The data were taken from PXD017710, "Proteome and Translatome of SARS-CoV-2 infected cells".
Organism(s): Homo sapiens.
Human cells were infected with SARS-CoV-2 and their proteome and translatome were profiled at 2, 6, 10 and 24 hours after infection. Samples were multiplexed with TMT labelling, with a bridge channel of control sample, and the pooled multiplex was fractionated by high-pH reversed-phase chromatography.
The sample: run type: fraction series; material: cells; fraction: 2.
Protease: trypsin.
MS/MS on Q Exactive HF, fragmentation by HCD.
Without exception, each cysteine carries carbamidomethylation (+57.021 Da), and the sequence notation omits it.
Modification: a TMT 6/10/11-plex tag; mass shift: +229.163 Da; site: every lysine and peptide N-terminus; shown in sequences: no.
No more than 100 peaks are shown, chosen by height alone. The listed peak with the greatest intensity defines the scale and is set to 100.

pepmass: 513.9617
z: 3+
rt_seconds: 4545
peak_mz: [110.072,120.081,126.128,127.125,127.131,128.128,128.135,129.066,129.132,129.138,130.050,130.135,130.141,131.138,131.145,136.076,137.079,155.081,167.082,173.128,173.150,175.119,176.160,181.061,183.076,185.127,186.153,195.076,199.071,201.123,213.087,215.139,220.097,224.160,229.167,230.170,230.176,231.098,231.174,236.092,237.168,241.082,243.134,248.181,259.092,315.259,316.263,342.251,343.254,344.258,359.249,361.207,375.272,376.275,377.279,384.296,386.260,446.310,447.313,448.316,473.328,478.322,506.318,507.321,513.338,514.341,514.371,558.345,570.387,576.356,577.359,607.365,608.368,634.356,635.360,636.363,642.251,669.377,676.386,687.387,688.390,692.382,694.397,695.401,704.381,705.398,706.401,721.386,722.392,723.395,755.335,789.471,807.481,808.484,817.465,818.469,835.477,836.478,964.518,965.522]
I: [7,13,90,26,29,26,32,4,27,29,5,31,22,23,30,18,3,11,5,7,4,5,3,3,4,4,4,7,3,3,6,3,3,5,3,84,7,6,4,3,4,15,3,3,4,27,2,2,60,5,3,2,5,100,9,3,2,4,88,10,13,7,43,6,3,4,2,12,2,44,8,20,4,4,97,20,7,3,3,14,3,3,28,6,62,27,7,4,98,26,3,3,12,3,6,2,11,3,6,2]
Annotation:
m/z 376.275: y1
m/z 447.313: y2
m/z 224.160: y2 2+
m/z 576.356: y3
m/z 705.398: y4
m/z 343.254: b1
m/z 506.318: b2
m/z 635.360: b3
m/z 722.392: b4
m/z 835.477: b5
m/z 964.518: b6
m/z 359.249: y1-NH3
m/z 558.345: y3-H2O
m/z 687.387: y4-H2O
m/z 704.381: b4-H2O
m/z 817.465: b5-H2O
m/z 315.259: a1
m/z 478.322: a2
m/z 607.365: a3
m/z 694.397: a4
m/z 807.481: a5
m/z 173.128: internal-SI-CO
m/z 201.123: internal-SI
m/z 215.139: internal-IE-CO
m/z 231.098: internal-EE-CO
m/z 241.082: internal-EE-H2O
m/z 243.134: internal-IE
m/z 259.092: internal-EE
m/z 136.076: Imm-Y
m/z 230.170: tag ion
m/z 126.128: reporter
m/z 127.125: reporter
m/z 127.131: reporter
m/z 128.128: reporter
m/z 128.135: reporter
m/z 129.132: reporter
m/z 129.138: reporter
m/z 130.135: reporter
m/z 130.141: reporter
m/z 131.138: reporter
m/z 131.145: reporter
m/z 137.079: Imm-Y M+1
m/z 231.174: tag ion M+1
m/z 316.263: a1 M+1
m/z 344.258: b1 M+1
m/z 377.279: y1 M+1
m/z 448.316: y2 M+1
m/z 507.321: b2 M+1
m/z 577.359: y3 M+1
m/z 608.368: a3 M+1
m/z 636.363: b3 M+1
m/z 688.390: y4-H2O M+1
m/z 695.401: a4 M+1
m/z 706.401: y4 M+1
m/z 723.395: b4 M+1
m/z 808.484: a5 M+1
m/z 818.469: b5-H2O M+1
m/z 836.478: b5 M+1
m/z 965.522: b6 M+1
Likeliest peptide: IYESIEEAK
P(correct): 0.99
Theoretical neutral mass: 1538.8598 Da
Backbone bonds with an ion: 8 of 8
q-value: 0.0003
Protein match: Rho-associated protein kinase 2 (ROCK2, O75116)
Measured neutral mass: 1538.863 Da
Stretches of unproven order: none